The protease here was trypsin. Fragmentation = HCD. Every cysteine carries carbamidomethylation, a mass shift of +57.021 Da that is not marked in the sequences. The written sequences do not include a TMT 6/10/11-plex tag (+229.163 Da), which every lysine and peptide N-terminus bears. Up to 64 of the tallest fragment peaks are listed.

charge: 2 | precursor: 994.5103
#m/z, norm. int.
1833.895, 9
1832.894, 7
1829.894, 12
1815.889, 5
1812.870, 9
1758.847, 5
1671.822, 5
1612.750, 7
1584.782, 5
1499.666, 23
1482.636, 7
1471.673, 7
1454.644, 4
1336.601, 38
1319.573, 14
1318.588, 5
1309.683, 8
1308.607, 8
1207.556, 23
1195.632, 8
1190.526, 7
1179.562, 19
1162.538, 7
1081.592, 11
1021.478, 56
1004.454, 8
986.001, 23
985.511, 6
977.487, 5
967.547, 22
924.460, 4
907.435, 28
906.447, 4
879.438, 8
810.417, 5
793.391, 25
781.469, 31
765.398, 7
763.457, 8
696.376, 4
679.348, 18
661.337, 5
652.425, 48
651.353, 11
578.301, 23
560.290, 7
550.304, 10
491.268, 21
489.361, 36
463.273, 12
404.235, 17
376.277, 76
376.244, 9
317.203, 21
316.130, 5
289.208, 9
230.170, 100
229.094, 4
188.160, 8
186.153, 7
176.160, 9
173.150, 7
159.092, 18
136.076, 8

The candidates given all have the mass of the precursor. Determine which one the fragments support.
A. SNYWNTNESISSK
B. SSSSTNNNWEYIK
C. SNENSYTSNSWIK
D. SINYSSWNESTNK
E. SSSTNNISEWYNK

Best fit: B
Ion types: b and y; matched: 4 for A, 22 for B, 7 for C, 4 for D and 7 for E.

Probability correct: 0.99
Identified fragments: 136.076 Y immonium | 159.092 W immonium | 229.094 internal NN | 230.170 cleaved tag | 289.208 a1 | 316.130 internal WE | 317.203 b1 | 376.244 a2 | 376.277 y1 | 404.235 b2 | 463.273 a3 | 489.361 y2 | 491.268 b3 | 550.304 a4 | 560.290 b4-18 | 578.301 b4 | 651.353 a5 | 652.425 y3 | 661.337 b5-18 | 679.348 b5 | 763.457 y4-18 | 765.398 a6 | 781.469 y4 | 793.391 b6 | 879.438 a7 | 907.435 b7 | 967.547 y5 | 985.511 parent-18^2 | 986.001 parent-17^2 | 1004.454 b8-17 | 1021.478 b8 | 1081.592 y6 | 1179.562 a9 | 1190.526 b9-17 | 1195.632 y7 | 1207.556 b9 | 1308.607 a10 | 1309.683 y8 | 1318.588 b10-18 | 1319.573 b10-17 | 1336.601 b10 | 1471.673 a11 | 1482.636 b11-17 | 1499.666 b11 | 1584.782 y11 | 1612.750 b12 | 1671.822 y12